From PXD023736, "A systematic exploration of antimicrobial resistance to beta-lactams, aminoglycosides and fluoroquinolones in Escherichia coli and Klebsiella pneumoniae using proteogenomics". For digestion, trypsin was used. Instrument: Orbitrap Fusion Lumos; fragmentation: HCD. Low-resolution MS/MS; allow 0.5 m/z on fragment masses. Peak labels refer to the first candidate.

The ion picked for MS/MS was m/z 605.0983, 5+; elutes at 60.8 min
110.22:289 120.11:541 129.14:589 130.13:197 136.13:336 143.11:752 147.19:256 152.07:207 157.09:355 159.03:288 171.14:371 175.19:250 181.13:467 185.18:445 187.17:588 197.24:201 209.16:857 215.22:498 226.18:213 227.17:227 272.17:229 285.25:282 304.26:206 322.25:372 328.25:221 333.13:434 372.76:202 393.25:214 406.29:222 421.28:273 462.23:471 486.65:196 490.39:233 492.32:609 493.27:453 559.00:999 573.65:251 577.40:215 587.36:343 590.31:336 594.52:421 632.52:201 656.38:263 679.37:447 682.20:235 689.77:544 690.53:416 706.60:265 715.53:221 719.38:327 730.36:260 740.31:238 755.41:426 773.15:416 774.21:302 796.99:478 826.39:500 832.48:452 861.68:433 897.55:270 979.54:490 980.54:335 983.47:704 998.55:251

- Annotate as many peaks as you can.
    175.19 y1 +R
  333.13 y3 +TG
  462.23 y4 +E
  590.31 y5 +K
  719.38 y6 +E
  832.48 y7 +I
  979.54 y8 +F
  490.39 y8²⁺
  559.00 y9²⁺ +H
  594.52 y10²⁺ +A
  715.53 y12²⁺ +EL
  773.15 y13²⁺ +D
  209.16 b2 +HA
  322.25 b3 +I
  421.28 b4 +V
  492.32 b5 +A
  632.52 b11²⁺
  796.99 b14²⁺ +DVD
  861.68 b15²⁺ +E
  157.09 y1-H2O
  304.26 b3-H2O
  181.13 a2
  393.25 a4
  577.40 a6
  587.36 b6-H2O or y15³⁺
  120.11 immonium F
  980.54 y8 M+1

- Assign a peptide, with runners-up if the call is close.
  1) HAIVAITEHMC(+57.02)DVDELAHFIEKETGR | confident, 99%

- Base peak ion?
  The annotation at m/z 559.00 is y9²⁺, which stands for the last 9 residues (HFIEKETGR), charge 2+.

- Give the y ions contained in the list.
  y1, y3, y4, y5, y6, y7, y8, y9, y10, y12 and y13.

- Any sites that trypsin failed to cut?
  The count is 1, after K22.

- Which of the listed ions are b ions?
  b2, b3, b4, b5, b11, b14 and b15.